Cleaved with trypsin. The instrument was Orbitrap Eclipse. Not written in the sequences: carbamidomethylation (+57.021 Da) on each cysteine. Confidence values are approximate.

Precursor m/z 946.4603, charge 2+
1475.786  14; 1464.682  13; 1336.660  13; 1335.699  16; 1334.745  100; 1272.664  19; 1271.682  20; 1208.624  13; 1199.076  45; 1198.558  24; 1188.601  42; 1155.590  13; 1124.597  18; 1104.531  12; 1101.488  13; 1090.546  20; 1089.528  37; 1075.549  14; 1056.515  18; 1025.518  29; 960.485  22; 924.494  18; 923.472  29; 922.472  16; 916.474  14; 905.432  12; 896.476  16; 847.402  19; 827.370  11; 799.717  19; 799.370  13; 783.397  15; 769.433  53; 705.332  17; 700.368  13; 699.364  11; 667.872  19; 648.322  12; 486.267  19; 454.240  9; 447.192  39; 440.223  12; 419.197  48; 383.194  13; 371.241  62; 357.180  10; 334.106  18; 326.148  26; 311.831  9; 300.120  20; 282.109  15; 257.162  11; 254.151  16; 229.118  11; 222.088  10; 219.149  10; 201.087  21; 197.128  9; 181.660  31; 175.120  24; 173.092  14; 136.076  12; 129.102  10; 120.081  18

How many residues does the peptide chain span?
Residues: 16.

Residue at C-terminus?
Arginine, R.

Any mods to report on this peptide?
Yes. Modification entry: oxidation on M10.

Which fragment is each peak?
175.120 y1 +R | 371.241 y3 +PV | 486.267 y4 +D | 700.368 y6 +VD | 847.402 y7 +M(ox) | 960.485 y8 +L | 1089.528 y9 +E | 1188.601 y10 +V | 201.087 b2 +EA | 257.162 y2-NH3 | 783.397 y7-CH4SO | 1124.597 y10-CH4SO | 173.092 a2 | 357.180 int(VEQ) | 120.081 F immonium

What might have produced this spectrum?
1) EAVEQFVELM(ox)VDDPVR (secure)

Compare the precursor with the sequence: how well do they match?
By calculation the m/z is 946.4589, which means an error of +1.4 ppm.

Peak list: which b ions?
b2.